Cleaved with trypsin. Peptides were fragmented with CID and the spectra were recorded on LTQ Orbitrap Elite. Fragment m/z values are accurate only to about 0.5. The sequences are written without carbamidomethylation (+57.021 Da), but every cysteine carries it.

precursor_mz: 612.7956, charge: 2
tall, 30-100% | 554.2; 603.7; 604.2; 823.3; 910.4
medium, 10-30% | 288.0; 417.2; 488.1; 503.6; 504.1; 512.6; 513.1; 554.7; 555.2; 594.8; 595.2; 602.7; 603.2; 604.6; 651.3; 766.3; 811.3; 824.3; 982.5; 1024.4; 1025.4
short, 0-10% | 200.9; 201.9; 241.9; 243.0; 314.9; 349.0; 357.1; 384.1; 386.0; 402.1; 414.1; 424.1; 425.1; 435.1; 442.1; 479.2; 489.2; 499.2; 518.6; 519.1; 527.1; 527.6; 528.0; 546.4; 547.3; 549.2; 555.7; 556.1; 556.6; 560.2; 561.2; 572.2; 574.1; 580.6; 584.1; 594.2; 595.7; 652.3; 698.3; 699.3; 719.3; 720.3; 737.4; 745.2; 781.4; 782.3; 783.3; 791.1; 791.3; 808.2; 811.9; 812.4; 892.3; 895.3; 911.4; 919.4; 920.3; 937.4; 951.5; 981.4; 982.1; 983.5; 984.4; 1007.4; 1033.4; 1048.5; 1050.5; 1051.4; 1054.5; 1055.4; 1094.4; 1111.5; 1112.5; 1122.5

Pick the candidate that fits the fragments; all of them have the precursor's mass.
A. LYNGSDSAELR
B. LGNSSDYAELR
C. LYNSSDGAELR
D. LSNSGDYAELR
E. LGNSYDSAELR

Answer: D
The b and y ion matches total 9 for A, 15 for B, 9 for C, 20 for D and 11 for E.

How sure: 99%
Assigned peaks:
603.7 → parent-H2O++
823.3 → y7
910.4 → y8
512.6 → y9++
1024.4 → y9
651.3 → y5
488.1 → y4
824.3 → y7 M+1
288.0 → y2
417.2 → y3
766.3 → y6
1025.4 → y9 M+1
547.3 → y10-H2O++
402.1 → b4
911.4 → y8 M+1
1111.5 → y10
937.4 → b9
720.3 → b7-NH3
1094.4 → y10-NH3
489.2 → y4 M+1
919.4 → b9-H2O
652.3 → y5 M+1
1112.5 → y10 M+1
808.2 → b8
574.1 → b6
442.1 → b5-NH3
384.1 → b4-H2O
1007.4 → y9-NH3
1050.5 → b10
719.3 → b7-H2O
791.3 → b8-NH3
1033.4 → b10-NH3
1051.4 → b10 M+1
737.4 → b7
892.3 → y8-H2O